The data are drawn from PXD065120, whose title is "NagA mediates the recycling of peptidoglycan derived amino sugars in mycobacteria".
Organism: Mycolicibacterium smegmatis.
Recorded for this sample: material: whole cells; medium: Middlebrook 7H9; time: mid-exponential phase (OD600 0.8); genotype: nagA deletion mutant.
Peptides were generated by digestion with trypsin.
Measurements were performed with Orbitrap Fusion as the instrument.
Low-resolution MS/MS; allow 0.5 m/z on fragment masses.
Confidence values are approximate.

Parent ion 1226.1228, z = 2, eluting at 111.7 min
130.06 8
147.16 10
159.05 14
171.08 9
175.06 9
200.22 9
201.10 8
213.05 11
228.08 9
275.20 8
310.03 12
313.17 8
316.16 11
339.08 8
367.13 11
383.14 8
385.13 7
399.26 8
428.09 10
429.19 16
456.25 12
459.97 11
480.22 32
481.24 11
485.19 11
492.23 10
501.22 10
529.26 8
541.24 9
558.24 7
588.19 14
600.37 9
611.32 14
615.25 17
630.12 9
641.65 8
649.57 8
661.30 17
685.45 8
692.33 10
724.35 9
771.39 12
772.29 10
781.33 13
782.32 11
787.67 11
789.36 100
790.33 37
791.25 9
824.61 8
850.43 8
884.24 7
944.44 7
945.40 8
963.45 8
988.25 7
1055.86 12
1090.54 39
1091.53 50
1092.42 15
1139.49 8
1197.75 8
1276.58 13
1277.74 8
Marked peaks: 147.16 is y1; 310.03 is y2; 480.22 is y4; 692.33 is y6; 789.36 is y7; 1090.54 is y10; 1276.58 is y11; 1091.53 is y19^2; 213.05 is b2; 501.22 is b6; 600.37 is b7; 130.06 is y1-NH3; 771.39 is y7-H2O; 339.08 is b4-H2O; 159.05 is Imm-W; 481.24 is y4+i; 790.33 is y7+i; 1277.74 is y11+i
ID: VLGSSGVWELFWPGFPPDGLYK (very strong)
Mods: none
Chemical formula: C121H167N25O30
Calculated mass: 2450.2311 Da
Error: -0.0 ppm
Cleavages seen: 11 of 21
Protein match: 1,4-alpha-glucan branching enzyme GlgB (glgB, A0R1Y4)
Position in protein: 182-203
Precursor neutral mass: 2450.231 Da
Order not fixed by the main ion series: V1-L2, S4-G6, W8-F11, P13-F15, P17-D18, G19-L20